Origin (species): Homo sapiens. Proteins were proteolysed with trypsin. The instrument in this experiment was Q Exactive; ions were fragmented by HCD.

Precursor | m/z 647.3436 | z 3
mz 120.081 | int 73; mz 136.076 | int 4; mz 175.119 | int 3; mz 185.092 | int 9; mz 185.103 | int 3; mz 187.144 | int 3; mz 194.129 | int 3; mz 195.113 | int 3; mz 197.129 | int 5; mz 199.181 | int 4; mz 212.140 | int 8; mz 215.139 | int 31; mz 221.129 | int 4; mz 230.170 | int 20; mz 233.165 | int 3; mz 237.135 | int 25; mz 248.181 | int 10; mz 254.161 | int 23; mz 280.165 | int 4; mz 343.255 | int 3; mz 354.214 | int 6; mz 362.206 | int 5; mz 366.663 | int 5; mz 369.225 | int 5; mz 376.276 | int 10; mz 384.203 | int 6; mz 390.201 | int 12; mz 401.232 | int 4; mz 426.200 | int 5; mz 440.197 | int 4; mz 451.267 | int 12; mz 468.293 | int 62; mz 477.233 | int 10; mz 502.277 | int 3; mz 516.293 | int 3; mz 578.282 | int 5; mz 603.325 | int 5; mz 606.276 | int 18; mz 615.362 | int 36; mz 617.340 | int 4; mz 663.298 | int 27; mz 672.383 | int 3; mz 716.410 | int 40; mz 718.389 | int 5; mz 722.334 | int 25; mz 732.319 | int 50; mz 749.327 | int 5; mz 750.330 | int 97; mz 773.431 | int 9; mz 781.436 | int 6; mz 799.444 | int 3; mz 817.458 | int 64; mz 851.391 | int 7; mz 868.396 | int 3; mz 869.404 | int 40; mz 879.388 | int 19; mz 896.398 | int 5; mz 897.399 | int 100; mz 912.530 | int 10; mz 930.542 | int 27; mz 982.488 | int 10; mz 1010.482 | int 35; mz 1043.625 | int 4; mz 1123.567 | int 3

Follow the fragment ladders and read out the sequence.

The precursor is at m/z 647.3436, its charge is 3+, and its neutral mass is 1939.009 Da.

y series, C-terminal residue first, counted from water plus a proton (19.018):
y2 215.139: +196.121 = a mass that would fit P + V
y4 468.293: +253.154 = a mass that would fit P + R
y5 615.362: +147.069 = F
y6 716.410: +101.048 = T
y7 817.458: +101.048 = T
y8 930.542: +113.084 = L/I
y9 1043.625: +113.083 = L/I
What remains between the final y ion and the whole peptide (MH+)? 896.39 = an unread stretch

In the b series, reading runs from the N-terminus and begins at a proton (1.007):
b1 390.201: +389.194 = C(+57.02) with the terminal +229.16
b2 477.233: +87.032 = S
b3 606.276: +129.043 = E
b4 663.298: +57.022 = G
b5 750.330: +87.032 = S
b6 897.399: +147.069 = F
b7 1010.482: +113.083 = L/I
b8 1123.567: +113.085 = L/I

The steps fix (tmt)-C(cam)SEGSFLLTTF[253.154 Da][196.121 Da], where a mass stands for residues that they leave open. L stands for leucine or isoleucine, which have the same mass.

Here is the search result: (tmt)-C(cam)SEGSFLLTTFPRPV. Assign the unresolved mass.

253.154 Da is PR, whose residues add up to 253.154.
196.121 Da is PV, whose residues add up to 196.121.
The peptide's calculated mass is 1939.008 Da.

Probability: 99%
Identified fragments: 897.399 -> b6+, 750.330 -> b5+, 120.081 -> imm F, 817.458 -> y7+, 468.293 -> y4+, 732.319 -> b5-H2O+, 716.410 -> y6+, 869.404 -> a6+, 615.362 -> y5+, 1010.482 -> b7+, 215.139 -> y2+, 930.542 -> y8+, 663.298 -> b4+, 722.334 -> a5+, 254.161 -> internal PR, 230.170 -> intact tag, 879.388 -> b6-H2O+, 606.276 -> b3+, 390.201 -> b1+, 451.267 -> y4-NH3+, 912.530 -> y8-H2O+, 982.488 -> a7+, 477.233 -> b2+, 354.214 -> y3-NH3+, 578.282 -> a3+, 362.206 -> a1+, 197.129 -> y2-H2O+, 1043.625 -> y9+, 401.232 -> internal FPR, 1123.567 -> b8+, 799.444 -> y7-H2O+, 502.277 -> internal TFPR